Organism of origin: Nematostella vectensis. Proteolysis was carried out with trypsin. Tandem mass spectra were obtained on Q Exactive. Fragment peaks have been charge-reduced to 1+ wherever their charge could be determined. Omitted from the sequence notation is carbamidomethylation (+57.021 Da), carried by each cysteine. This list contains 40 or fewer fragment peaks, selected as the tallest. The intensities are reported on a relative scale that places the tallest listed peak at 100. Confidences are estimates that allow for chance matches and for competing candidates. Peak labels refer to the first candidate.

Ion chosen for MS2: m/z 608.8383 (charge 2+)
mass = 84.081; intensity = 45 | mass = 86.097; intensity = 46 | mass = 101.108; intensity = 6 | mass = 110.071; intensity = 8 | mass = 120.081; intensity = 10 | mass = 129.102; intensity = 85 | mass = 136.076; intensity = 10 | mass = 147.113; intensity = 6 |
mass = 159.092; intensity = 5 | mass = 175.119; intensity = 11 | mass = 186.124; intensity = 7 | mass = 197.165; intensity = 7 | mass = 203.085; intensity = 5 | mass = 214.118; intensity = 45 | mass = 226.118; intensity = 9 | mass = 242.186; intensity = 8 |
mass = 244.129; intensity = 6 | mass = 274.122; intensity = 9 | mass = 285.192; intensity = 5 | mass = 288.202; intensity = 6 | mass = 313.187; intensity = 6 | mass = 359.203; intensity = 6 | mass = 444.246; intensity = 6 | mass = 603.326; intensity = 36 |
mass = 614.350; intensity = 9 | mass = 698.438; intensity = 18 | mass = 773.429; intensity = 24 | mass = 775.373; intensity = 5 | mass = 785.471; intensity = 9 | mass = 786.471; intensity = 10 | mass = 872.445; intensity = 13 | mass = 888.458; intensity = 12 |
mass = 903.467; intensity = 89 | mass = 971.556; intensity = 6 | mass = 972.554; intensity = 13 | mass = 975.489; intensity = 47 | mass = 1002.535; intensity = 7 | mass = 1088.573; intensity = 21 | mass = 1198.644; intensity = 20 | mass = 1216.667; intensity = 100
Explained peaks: immonium K-NH3 84.081, immonium L/I 86.097, a(1) 101.108, immonium F 120.081, y(1) 175.119, b(2) 242.186, y(3) 359.203, b(4) 444.246, y(5) 603.326, b(6) 614.350, y(7) 773.429, y(8) 888.458, y(9) 975.489, y(10) 1088.573, prec 1216.667
What it could be:
- KLSDGLPFPSR (prob. 99%)
Mods: none
Chemical formula: C55H89N15O16
Theoretical neutral mass: 1215.6612 Da
Intensity explained: 49%
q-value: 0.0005
Measured neutral mass: 1215.662 Da
Order not shown by the fragments: G5-L6, P7-F8, P9-S10